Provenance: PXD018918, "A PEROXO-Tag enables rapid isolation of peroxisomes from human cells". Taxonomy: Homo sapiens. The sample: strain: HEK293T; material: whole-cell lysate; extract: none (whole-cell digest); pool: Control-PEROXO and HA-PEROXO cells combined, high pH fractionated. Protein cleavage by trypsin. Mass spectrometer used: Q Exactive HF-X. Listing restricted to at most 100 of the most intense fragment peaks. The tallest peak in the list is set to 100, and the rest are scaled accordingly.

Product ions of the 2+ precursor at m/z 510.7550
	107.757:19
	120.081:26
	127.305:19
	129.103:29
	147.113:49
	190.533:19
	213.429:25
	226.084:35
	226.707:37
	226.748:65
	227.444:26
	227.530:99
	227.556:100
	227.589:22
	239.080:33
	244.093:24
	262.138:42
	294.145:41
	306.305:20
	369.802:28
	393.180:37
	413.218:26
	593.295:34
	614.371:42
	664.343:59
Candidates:
* ENIASLMDK (confidence 99%)
Modifications: none
Formula: C42H73N11O16S
Intensity explained: 26%
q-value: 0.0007
Observed mass: 1019.495 Da
Annotation: 129.103 = y1-H2O, 147.113 = y1, 226.084 = b2-H2O, 244.093 = b2, 262.138 = y2, 393.180 = y3, 593.295 = y5